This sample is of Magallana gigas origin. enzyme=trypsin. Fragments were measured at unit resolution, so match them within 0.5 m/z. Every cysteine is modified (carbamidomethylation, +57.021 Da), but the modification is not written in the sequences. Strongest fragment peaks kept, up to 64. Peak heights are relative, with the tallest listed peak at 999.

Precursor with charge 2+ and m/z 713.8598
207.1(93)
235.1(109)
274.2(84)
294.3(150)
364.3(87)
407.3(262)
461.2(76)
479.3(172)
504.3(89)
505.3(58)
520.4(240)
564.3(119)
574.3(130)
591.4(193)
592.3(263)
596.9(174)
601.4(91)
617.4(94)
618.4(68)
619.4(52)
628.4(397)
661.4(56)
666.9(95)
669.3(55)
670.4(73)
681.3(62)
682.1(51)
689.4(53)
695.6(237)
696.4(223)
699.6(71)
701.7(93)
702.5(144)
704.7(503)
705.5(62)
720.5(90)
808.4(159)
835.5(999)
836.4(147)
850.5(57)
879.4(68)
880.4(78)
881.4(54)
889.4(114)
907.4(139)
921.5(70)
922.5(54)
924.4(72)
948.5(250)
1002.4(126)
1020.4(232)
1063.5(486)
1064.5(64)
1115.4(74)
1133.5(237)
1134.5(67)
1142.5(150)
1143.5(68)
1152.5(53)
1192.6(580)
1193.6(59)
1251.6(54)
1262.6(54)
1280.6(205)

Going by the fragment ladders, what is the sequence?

With a charge of 2+, the precursor at m/z 713.8598 amounts to 1425.705 Da as a neutral molecule.

y series, read from the C-terminus, beginning at water plus a proton (19.018):
y2 294.3: +275.3 = perhaps C(+57.02) + D, or F + K/Q, or K/Q + M(+15.99) (order unknown)
y3 407.3: +113.0 = L/I
y4 520.4: +113.1 = L/I
y5 591.4: +71.0 = A
y6 720.5: +129.1 = E
y7 835.5: +115.0 = D
y8 948.5: +113.0 = L/I
y9 1063.5: +115.0 = D
y10 1192.6: +129.1 = E
From the last y ion to the whole peptide (MH+): 234.1 = perhaps A + Y, or F + S, or H + P, or M(+15.99) + S (order unknown)

b ladder from the N-terminus, baseline proton = 1.007:
b2 235.1: +234.1 = perhaps A + Y, or F + S, or H + P, or M(+15.99) + S (order unknown)
b3 364.3: +129.2 = E
b4 479.3: +115.0 = D
b5 592.3: +113.0 = L/I
b 907.4: +315.1 = perhaps E + W (order unknown)
b 1020.4: +113.0 = L/I
b 1133.5: +113.1 = L/I
b 1280.6: +147.1 = F
Remaining mass between the last b ion and MH+ - H2O: 128.1 = K/Q

Putting the steps together: [gap 234.1]EDLDEALLF(K/Q). This is not a full sequence. I and L are not distinguished.

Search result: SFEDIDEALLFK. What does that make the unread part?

SF weighs 234.100, for the gap of 234.1.
The peptide's calculated mass is 1425.703 Da.

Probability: 99%
What each peak is:
- 207.1: a2
- 235.1: b2
- 294.3: y2
- 364.3: b3
- 407.3: y3
- 461.2: b4-18
- 479.3: b4
- 520.4: y4
- 564.3: a5
- 574.3: b5-18
- 591.4: y5
- 592.3: b5
- 596.9: y10^2
- 661.4: y11-18^2
- 670.4: y11^2
- 689.4: b6-18
- 702.5: y6-18
- 704.7: precursor-18^2
- 720.5: y6
- 808.4: a7
- 835.5: y7
- 879.4: a8
- 889.4: b8-18
- 907.4: b8
- 948.5: y8
- 1002.4: b9-18
- 1020.4: b9
- 1063.5: y9
- 1064.5: y9+i
- 1115.4: b10-18
- 1133.5: b10
- 1134.5: b10+i
- 1192.6: y10
- 1193.6: y10+i
- 1262.6: b11-18
- 1280.6: b11